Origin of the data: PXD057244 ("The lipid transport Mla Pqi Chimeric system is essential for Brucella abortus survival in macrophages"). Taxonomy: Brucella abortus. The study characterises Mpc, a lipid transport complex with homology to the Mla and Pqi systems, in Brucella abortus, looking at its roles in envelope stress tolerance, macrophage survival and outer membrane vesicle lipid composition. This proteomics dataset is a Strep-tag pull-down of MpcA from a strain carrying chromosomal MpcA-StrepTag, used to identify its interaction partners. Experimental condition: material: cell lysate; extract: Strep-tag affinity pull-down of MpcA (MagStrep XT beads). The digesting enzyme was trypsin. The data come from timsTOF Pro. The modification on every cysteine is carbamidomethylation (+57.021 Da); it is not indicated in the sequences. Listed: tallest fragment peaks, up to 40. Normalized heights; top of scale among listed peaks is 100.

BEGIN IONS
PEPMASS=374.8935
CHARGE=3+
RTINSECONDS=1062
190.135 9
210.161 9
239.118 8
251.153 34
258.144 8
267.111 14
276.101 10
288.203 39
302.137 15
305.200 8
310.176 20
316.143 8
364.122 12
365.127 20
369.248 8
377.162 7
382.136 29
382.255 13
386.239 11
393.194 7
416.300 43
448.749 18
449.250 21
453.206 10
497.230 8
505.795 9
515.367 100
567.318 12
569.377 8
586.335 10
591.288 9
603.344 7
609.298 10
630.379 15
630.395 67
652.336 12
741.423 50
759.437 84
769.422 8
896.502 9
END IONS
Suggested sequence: LLHEDVKIR [99%]
Theoretical neutral mass: 1121.6557 Da | Intensity explained: 57% | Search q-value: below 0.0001 | Source protein: Small ribosomal subunit protein uS3 (rpsC, Q57CR4) | Organism: Brucella abortus | Residues whose order the peaks leave open: I8-R9
Fragment ions:
y4	515.367
y6	759.437
y5	630.395
y6-H2O	741.423
y3	416.300
y2	288.203
int. HED	382.136
y7++	448.749
int. HE	267.111
y7	896.502